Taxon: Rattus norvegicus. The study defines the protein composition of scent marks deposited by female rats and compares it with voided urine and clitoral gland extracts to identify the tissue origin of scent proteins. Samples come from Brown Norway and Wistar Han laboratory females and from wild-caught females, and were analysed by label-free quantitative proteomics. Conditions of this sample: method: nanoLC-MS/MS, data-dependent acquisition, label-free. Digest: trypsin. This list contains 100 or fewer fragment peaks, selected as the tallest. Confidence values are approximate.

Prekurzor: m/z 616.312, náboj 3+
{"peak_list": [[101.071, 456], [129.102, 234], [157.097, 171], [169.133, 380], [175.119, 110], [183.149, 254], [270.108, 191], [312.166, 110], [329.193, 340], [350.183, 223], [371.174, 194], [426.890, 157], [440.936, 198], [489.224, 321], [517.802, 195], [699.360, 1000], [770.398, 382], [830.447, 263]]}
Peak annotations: 175.119 (y1 +R), 329.193 (y3 +PG), 489.224 (y4 +C(+57.02)), 699.360 (y6 +PL), 350.183 (y6 2+), 770.398 (y7 +A), 157.097 (b2 +VG), 312.166 (y3-NH3), 129.102 (a2), 270.108 (internal PGD), 371.174 (internal PLC(+57.02)), 101.071 (Q immonium)
Best candidate: VGQPGDAGAAGPVAPLC(+57.02)PGR, 90%
Monoisotopic mass: 1845.9156 Da; Share of listed intensity explained: 72%; Cleavages seen: 6 of 19; Protein match: Alpha-2-HS-glycoprotein (Ahsg, P24090)